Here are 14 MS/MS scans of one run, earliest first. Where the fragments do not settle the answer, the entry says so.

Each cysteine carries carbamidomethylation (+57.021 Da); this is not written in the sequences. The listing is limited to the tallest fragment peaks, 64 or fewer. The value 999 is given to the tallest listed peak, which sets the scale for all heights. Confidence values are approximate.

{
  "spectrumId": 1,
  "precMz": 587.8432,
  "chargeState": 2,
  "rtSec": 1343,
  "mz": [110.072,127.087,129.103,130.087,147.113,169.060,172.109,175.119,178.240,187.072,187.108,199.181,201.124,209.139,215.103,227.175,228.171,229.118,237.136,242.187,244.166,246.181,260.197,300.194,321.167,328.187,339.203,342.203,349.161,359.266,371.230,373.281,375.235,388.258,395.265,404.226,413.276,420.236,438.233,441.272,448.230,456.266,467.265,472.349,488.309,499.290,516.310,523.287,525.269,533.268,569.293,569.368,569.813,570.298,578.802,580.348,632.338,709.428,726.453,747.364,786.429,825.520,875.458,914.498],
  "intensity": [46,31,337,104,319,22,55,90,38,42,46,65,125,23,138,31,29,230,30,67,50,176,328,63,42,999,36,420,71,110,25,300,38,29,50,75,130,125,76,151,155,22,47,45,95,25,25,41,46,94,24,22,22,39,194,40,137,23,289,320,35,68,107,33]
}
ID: GPGHVPLQQLK isolated at M+1 [99%]
Calculated mass: 1172.6666 Da; Neutral mass: 1173.672 Da (M+1 peak); Order taken from the database: G1-H4, P6-L7
Peak labels:
147.11  y1
260.20  y2
388.26  y3
516.31  y4
726.45  y6
825.52  y7
349.16  b4
448.23  b5
786.43  b8
129.10  y1-H2O
130.09  y1-NH3
242.19  y2-H2O
371.23  y3-NH3
499.29  y4-NH3
709.43  y6-NH3
127.09  a2
321.17  a4
420.24  a5
339.20  PLQ internal
467.27  PLQQ internal
580.35  PLQQL internal
110.07  imm. H

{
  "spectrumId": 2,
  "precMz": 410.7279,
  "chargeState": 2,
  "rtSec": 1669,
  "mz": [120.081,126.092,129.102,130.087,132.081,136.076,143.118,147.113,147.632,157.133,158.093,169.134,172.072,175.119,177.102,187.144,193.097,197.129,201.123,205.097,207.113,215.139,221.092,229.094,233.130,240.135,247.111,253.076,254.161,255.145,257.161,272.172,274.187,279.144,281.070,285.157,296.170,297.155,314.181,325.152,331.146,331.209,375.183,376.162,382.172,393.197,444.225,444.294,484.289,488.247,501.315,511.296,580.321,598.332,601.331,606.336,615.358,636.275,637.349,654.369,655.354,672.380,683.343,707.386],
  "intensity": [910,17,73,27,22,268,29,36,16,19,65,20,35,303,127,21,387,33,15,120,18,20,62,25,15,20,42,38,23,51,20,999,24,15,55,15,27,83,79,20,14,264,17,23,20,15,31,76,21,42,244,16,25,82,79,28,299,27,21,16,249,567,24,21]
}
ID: FGNGIGVR isolated at M+1 [99%]
Calculated mass: 818.4399 Da; Neutral mass: 819.441 Da (M+1 peak); Order taken from the database: none
Peak labels:
175.12  y1
274.19  y2
331.21  y3
444.29  y4
501.32  y5
615.36  y6
672.38  y7
205.10  b2
376.16  b4
158.09  y1-NH3
257.16  y2-NH3
314.18  y3-NH3
484.29  y5-NH3
598.33  y6-NH3
655.35  y7-NH3
177.10  a2
172.07  GN internal
229.09  GNG internal
285.16  NGI internal
120.08  imm. F

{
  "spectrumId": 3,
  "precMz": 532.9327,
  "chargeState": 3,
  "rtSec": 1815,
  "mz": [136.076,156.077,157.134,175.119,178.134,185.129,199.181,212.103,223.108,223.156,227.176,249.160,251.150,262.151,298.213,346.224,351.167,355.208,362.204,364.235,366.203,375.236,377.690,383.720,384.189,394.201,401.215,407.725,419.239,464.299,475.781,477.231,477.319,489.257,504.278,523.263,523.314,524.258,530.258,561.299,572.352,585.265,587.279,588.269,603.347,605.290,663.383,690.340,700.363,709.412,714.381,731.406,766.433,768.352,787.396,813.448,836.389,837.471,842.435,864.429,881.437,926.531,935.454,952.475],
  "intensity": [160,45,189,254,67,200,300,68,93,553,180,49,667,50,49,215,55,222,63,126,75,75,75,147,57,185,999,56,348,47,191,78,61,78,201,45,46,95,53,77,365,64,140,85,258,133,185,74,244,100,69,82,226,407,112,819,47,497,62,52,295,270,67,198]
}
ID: unassigned
Neutral mass: 1595.776 Da

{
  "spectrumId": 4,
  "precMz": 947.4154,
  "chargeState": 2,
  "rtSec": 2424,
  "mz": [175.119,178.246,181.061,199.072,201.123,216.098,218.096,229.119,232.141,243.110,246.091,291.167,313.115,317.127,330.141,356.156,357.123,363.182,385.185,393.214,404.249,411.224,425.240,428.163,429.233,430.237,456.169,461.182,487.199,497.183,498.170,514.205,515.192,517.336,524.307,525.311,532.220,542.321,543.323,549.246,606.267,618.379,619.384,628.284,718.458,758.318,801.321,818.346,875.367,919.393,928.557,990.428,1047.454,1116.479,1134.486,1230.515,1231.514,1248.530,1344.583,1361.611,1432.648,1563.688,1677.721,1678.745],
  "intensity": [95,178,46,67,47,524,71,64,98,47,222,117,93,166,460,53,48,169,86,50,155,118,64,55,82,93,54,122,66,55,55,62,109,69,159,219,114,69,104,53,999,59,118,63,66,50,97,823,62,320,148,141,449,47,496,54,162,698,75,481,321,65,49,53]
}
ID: SQNMALNSGATPDGGEMGR isolated at M+1 [99%]
Calculated mass: 1891.8153 Da; Neutral mass: 1892.816 Da (M+1 peak); Order taken from the database: S1-Q2, P12-D13, G15-E16
Peak labels:
175.12  y1
232.14  y2
363.18  y3
549.25  y5
606.27  y6
818.35  y8
919.39  y9
990.43  y10
1047.45  y11
1134.49  y12
1248.53  y13
1361.61  y14
1432.65  y15
1563.69  y16
1677.72  y17
216.10  b2
330.14  b3
461.18  b4
532.22  b5
1344.58  b14
801.32  y8-NH3
1116.48  y12-H2O
1230.52  y13-H2O
199.07  b2-NH3
313.12  b3-NH3
514.21  b5-H2O
515.19  b5-NH3
218.10  NM-CO internal
243.11  QN internal
246.09  NM internal
317.13  NMA internal
456.17  PDGGE internal
1231.51  y13-H2O M+1

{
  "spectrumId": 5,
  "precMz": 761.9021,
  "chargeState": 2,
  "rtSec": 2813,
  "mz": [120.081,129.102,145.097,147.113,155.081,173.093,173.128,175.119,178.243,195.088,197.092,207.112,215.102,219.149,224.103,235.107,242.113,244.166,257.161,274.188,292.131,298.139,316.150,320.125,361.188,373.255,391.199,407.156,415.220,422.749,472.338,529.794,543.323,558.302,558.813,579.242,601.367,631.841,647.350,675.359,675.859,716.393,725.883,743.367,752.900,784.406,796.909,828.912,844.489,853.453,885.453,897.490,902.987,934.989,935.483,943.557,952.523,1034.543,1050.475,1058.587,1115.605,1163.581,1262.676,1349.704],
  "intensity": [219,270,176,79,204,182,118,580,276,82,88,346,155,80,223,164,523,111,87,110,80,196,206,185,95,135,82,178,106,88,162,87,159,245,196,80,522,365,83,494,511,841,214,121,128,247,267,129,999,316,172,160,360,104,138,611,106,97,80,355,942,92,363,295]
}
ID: ATSFGDVKDEVVVR isolated at M+1 [99%]
Calculated mass: 1520.7835 Da; Neutral mass: 1521.790 Da (M+1 peak); Order taken from the database: none
Peak labels:
175.12  y1
274.19  y2
373.26  y3
601.37  y5
716.39  y6
844.49  y7
422.75  y7^2
943.56  y8
1058.59  y9
529.79  y9^2
1115.61  y10
558.30  y10^2
1262.68  y11
631.84  y11^2
1349.70  y12
675.36  y12^2
725.88  y13^2
173.09  b2
579.24  b6
1050.48  b10
257.16  y2-NH3
155.08  b2-H2O
242.11  b3-H2O
145.10  a2
207.11  SF-CO internal
215.10  DV internal
235.11  SF internal
292.13  SFG internal
320.13  FGD internal
407.16  SFGD internal
120.08  imm. F
675.86  y12^2 M+1

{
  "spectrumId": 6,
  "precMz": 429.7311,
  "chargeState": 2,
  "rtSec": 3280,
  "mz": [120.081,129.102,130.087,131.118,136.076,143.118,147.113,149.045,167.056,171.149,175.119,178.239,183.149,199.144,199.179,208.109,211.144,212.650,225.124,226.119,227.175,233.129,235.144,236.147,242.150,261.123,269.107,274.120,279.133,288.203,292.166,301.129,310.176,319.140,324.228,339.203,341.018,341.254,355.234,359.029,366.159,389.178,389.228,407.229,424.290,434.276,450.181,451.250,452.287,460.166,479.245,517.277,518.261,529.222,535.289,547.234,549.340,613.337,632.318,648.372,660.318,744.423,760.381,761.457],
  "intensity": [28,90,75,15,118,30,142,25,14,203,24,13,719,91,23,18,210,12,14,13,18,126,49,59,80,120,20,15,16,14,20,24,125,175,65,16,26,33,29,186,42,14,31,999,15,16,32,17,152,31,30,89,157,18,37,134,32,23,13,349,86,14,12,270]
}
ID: VVLPMHY [55%]
Neutral mass: 857.448 Da
Peak labels:
319.14  y2
450.18  y3
547.23  y4
274.12  y4^2
660.32  y5
199.14  b2
301.13  y2-H2O
529.22  y4-H2O
171.15  a2
136.08  imm. Y

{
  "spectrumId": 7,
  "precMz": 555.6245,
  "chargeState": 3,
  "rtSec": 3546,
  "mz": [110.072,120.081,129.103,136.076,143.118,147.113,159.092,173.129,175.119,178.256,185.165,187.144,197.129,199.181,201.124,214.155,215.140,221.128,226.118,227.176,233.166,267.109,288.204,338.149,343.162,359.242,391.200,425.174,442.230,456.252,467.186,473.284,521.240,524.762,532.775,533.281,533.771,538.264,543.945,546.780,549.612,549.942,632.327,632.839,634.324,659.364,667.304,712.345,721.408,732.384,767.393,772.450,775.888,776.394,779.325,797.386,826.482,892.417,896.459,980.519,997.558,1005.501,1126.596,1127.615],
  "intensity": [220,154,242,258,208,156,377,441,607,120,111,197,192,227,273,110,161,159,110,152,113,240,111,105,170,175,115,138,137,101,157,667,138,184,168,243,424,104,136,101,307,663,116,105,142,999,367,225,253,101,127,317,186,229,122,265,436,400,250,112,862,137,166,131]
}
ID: LSAEHEPQIWNAIR isolated at M+1 [99%]
Calculated mass: 1662.8478 Da; Neutral mass: 1663.852 Da (M+1 peak); Order taken from the database: A3-E4, P7-Q8
Peak labels:
175.12  y1
288.20  y2
359.24  y3
473.28  y4
659.36  y5
772.45  y6
997.56  y8
1126.60  y9
632.33  y10^2
775.89  y13^2
201.12  b2
538.26  b5
667.30  b6
892.42  b8
1005.50  b9
456.25  y4-NH3
173.13  a2
549.61  p-NH3^3
226.12  PQ internal
267.11  EH internal
338.15  AEH internal
467.19  AEHE internal
110.07  imm. H
159.09  imm. W
549.94  p-NH3^3 M+1
776.39  y13^2 M+1

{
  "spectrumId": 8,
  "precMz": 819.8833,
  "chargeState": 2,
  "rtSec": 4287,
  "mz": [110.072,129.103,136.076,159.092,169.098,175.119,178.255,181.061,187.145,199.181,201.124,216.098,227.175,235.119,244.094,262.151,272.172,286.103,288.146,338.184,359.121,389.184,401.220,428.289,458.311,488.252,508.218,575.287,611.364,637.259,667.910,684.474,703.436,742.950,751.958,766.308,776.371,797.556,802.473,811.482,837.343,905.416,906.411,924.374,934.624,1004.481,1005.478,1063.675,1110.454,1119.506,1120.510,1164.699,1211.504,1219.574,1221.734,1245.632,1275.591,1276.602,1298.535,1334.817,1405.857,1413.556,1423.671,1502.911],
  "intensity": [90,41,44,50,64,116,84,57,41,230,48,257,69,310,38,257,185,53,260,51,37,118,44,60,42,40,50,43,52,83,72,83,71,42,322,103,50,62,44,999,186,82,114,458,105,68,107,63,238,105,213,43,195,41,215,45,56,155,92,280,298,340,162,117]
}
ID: SQFGVDVENNFEPR isolated at M+1 [90%]
Calculated mass: 1636.7481 Da; Neutral mass: 1637.752 Da (M+1 peak); Order taken from the database: S1-Q2, G4-V5, N9-E12
Peak labels:
175.12  y1
272.17  y2
776.37  y6
905.42  y7
1004.48  y8
1119.51  y9
1275.59  y11
216.10  b2
1005.48  y8 M+1
1120.51  y9 M+1
1276.60  y11 M+1

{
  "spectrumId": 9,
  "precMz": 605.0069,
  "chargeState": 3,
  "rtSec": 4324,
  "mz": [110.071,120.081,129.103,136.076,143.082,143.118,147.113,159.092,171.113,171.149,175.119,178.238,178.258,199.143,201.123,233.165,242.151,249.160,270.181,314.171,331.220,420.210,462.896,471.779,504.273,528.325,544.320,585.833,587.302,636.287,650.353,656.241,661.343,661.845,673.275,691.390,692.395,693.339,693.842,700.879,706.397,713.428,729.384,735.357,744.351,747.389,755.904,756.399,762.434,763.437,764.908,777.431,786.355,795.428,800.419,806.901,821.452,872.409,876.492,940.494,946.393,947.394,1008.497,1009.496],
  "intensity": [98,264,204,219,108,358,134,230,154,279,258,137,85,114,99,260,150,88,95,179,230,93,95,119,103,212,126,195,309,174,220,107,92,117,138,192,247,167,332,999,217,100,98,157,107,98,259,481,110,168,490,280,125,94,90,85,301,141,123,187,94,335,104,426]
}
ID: GLLQTEDIAVVGAVDRR isolated at M+1 [99%]
Calculated mass: 1810.9901 Da; Neutral mass: 1811.999 Da (M+1 peak); Order taken from the database: G1-L2, A9-D15
Peak labels:
175.12  y1
331.22  y2
471.78  y9^2
528.33  y10^2
585.83  y11^2
650.35  y12^2
700.88  y13^2
764.91  y14^2
821.45  y15^2
171.11  b2
755.90  y14-H2O^2
756.40  y14-NH3^2
143.12  a2
270.18  AVV internal

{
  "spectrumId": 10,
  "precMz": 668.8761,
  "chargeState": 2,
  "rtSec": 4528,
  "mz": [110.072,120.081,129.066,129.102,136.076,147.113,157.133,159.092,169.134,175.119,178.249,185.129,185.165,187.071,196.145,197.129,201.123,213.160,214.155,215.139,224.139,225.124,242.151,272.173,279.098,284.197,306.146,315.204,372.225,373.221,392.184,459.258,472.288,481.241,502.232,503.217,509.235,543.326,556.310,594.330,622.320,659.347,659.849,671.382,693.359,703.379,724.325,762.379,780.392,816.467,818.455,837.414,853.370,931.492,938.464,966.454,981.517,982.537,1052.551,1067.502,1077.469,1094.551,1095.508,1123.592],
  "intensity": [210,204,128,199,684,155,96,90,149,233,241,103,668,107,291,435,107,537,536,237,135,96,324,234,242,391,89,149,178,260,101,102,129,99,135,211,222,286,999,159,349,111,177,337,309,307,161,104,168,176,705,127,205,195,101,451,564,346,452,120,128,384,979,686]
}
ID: VLAAYFQAVTPR isolated at M+1 [99%]
Calculated mass: 1334.7347 Da; Neutral mass: 1335.738 Da (M+1 peak); Order taken from the database: V1-L2
Peak labels:
175.12  y1
272.17  y2
373.22  y3
472.29  y4
543.33  y5
671.38  y6
818.46  y7
981.52  y8
1052.55  y9
1123.59  y10
213.16  b2
284.20  b3
185.17  a2
306.15  AAY internal
120.08  imm. F
136.08  imm. Y

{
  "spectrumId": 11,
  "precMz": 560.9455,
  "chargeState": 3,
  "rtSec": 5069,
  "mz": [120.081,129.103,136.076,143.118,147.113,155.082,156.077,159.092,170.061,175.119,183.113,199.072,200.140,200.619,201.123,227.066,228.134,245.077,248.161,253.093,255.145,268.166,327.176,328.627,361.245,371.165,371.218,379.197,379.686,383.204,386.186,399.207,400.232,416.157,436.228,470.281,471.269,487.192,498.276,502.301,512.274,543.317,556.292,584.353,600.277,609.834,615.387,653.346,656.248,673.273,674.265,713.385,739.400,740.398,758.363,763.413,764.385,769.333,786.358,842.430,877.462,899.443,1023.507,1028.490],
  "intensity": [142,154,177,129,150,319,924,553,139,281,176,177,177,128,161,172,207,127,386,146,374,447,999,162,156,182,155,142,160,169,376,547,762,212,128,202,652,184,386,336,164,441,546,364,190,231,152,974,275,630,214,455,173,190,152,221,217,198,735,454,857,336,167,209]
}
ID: WAYHDILEPGIMVH [99%]
Calculated mass: 1679.8130 Da; Neutral mass: 1679.815 Da; Order taken from the database: W1-D5, G10-I11
Peak labels:
156.08  y1
255.15  y2
386.19  y3
556.29  y5
653.35  y6
327.18  y6^2
673.27  b5
786.36  b6
899.44  b7
1028.49  b8
877.46  y8-H2O
758.36  a6
268.17  PGI internal
399.21  PGIM internal
416.16  YHD internal
487.19  AYHD internal
498.28  PGIMV internal
136.08  imm. Y
159.09  imm. W

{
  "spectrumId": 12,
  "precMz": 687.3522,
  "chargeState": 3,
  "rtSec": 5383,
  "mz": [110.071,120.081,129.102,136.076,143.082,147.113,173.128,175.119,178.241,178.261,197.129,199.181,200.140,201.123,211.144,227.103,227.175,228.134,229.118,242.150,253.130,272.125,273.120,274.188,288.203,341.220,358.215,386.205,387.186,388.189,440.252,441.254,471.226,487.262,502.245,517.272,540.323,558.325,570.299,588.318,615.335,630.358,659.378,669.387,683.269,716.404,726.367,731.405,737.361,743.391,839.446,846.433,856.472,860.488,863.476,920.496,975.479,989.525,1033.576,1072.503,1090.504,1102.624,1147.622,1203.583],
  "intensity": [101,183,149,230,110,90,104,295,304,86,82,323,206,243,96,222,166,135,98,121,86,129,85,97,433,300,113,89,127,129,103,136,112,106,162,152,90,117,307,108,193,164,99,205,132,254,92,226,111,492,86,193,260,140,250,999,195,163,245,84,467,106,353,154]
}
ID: KNGAMLQIIDEDTLNDLR isolated at M+1 [90%]
Calculated mass: 2058.0416 Da; From protein: Uncharacterized protein (Moth_0317, Q2RLN8); Neutral mass: 2059.035 Da (M+1 peak); Order taken from the database: K1-M5, N15-D16
Peak labels:
175.12  y1
288.20  y2
517.27  y4
630.36  y5
731.41  y6
846.43  y7
975.48  y8
1090.50  y9
1203.58  y10
502.25  b5
615.34  b6
743.39  b7
856.47  b8
386.21  y3-NH3
1072.50  y9-H2O
726.37  b7-NH3
839.45  b8-NH3

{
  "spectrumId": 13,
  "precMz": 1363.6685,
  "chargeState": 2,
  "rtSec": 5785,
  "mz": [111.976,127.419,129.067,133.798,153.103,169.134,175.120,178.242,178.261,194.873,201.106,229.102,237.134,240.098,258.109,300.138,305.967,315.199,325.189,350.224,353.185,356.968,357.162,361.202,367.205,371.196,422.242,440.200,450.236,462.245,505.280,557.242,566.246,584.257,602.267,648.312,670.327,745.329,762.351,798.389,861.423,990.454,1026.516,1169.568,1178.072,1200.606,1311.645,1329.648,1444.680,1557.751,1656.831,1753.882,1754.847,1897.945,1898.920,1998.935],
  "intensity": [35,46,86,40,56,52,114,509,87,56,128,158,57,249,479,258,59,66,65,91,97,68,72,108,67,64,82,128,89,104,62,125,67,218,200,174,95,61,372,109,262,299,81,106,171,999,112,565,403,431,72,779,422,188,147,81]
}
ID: EQIPMAGTGSPVLDEPIEVNGETWR isolated at M+1 [99%]
Calculated mass: 2724.3065 Da; Neutral mass: 2725.322 Da (M+1 peak); Order taken from the database: E1-Q2, P4-A6, G7-T8, G9-S10, P16-I17, G21-E22
Peak labels:
175.12  y1
361.20  y2
462.25  y3
648.31  y5
762.35  y6
861.42  y7
990.45  y8
1200.61  y10
1329.65  y11
1444.68  y12
1557.75  y13
1656.83  y14
1753.88  y15
1897.95  y17
1178.07  y22^2
258.11  b2
371.20  b3
670.33  b6
745.33  y6-NH3
1311.65  y11-H2O
1169.57  y22-NH3^2
240.10  b2-H2O
353.19  b3-H2O
450.24  b4-H2O
129.07  AG internal
201.11  PM-CO internal
229.10  PM internal
300.14  PMA internal
357.16  PMAG internal

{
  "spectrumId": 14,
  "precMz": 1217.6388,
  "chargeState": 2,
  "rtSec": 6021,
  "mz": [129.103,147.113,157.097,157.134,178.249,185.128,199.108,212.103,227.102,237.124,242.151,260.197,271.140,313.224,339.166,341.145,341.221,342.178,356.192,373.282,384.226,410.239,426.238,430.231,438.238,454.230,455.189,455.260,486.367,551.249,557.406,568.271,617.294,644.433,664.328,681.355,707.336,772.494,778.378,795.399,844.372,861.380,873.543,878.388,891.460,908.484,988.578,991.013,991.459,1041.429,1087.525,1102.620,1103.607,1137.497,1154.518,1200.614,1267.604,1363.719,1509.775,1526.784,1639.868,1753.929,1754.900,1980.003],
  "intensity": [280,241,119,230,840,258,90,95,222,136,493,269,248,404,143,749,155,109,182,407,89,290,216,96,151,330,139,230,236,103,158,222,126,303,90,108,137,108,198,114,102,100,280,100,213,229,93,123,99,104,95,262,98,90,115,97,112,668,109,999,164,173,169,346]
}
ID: ALGVNPENIYFNNDTQSAILLK [99%]
Calculated mass: 2433.2540 Da; From protein: Copper amine oxidase-like protein (Moth_2343, Q2RG10); Neutral mass: 2433.263 Da; Order taken from the database: A1-L2, P6-E7, F11-N12
Peak labels:
147.11  y1
260.20  y2
373.28  y3
486.37  y4
557.41  y5
644.43  y6
772.49  y7
873.54  y8
988.58  y9
1102.62  y10
1363.72  y12
1526.78  y13
1639.87  y14
1753.93  y15
1980.00  y17
185.13  b2
242.15  b3
341.22  b4
455.26  b5
681.36  b7
795.40  b8
908.48  b9
129.10  y1-H2O
1509.78  y13-NH3
438.24  b5-NH3
664.33  b7-NH3
778.38  b8-NH3
891.46  b9-NH3
1200.61  b11-H2O
157.13  a2
313.22  a4
157.10  GV internal
199.11  PE-CO internal
212.10  NP internal
227.10  PE internal
271.14  GVN internal
341.15  NPE internal
384.23  LGVN internal
454.23  PENI internal
455.19  NPEN internal
617.29  PENIY internal

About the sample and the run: Species: Moorella thermoacetica ATCC 39073. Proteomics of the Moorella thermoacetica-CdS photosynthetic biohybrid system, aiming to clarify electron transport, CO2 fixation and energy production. Sample details: strain: ATCC 39073. Digestion protease: trypsin. Instrument: Orbitrap Fusion Lumos (fragmentation by HCD).